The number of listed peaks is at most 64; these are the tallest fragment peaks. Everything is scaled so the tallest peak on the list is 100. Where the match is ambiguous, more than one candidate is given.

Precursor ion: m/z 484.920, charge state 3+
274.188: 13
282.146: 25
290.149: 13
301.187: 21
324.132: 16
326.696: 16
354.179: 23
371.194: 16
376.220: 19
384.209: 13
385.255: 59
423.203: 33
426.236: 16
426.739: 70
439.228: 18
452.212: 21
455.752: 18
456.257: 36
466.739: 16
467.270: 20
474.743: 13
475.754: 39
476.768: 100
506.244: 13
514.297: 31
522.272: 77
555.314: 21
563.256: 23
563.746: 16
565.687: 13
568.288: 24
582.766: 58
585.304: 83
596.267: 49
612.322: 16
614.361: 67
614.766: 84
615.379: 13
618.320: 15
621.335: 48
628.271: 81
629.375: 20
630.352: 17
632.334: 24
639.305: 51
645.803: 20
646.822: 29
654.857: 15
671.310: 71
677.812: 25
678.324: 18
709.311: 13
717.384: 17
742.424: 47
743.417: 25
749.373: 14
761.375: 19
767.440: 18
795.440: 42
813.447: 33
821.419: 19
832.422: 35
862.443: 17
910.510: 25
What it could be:
  HGEVVVAEQQTAGK (prob. 0.90)
Calculated mass: 1451.7369 Da; Measured neutral mass: 1451.738 Da
Fragment ions: {"b3": 324.132, "y4": 376.220, "b4": 423.203, "b5": 522.272, "b6": 621.335, "y6": 632.334, "y7": 761.375, "b8": 821.419, "y8": 832.422}

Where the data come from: The analysed material came from Myxococcus xanthus DK 1622. Digested with trypsin. MS instrument: Orbitrap Exploris 480 | fragmentation: HCD.